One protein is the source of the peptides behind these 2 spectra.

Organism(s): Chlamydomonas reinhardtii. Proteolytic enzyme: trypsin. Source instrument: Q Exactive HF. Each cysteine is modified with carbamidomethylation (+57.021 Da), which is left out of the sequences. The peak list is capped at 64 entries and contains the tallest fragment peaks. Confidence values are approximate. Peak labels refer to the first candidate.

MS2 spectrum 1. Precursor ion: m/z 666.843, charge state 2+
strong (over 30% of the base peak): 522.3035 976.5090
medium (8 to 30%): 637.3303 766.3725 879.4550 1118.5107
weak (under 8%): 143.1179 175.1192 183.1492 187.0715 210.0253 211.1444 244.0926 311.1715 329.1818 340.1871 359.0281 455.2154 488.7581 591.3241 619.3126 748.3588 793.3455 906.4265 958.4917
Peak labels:
m/z 175.1192: y1
m/z 522.3035: y4
m/z 637.3303: y5
m/z 766.3725: y6
m/z 879.4550: y7
m/z 976.5090: y8
m/z 488.7581: y8^2
m/z 187.0715: b2
m/z 244.0926: b3
m/z 748.3588: y6-H2O
m/z 958.4917: y8-H2O
m/z 183.1492: int IP-CO
m/z 211.1444: int IP
m/z 340.1871: int PIE
m/z 455.2154: int PIEN(deam)
ID: ADGIPIEN(deam)YIAR
Match confidence: almost certain, 99%
Competing matches: none close

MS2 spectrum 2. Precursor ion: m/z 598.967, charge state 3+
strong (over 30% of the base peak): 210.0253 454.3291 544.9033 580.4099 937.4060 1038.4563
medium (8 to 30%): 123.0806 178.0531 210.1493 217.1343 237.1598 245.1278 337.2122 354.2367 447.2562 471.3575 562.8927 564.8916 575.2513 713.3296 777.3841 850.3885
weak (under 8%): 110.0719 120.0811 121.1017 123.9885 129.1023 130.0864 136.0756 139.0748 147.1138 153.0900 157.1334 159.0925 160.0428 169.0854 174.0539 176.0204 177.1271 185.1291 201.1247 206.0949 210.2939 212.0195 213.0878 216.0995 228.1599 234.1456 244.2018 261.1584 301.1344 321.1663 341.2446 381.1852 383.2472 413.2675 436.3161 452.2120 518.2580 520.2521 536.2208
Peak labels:
m/z 147.1138: y1
m/z 234.1456: y2
m/z 452.2120: y3
m/z 713.3296: y5
m/z 850.3885: y6
m/z 937.4060: y7
m/z 1038.4563: y8
m/z 185.1291: b2
m/z 129.1023: y1-H2O
m/z 130.0864: y1-NH3
m/z 575.2513: y9-NH3^2
m/z 157.1334: a2
m/z 110.0719: imm H
m/z 120.0811: imm F
m/z 159.0925: imm W
ID: LAPFLSQTSHNFW(diox)SK
Match confidence: highly likely, 90%
Competing matches: none close

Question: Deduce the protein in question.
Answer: Betaine lipid synthase (BTA1, Q6DN05).

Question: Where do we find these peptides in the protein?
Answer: LAPFLSQTSHNFWSK (385-399), ADGIPIENYIAR (500-511).

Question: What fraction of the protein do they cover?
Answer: 4% coverage, from 27 of 666 residues.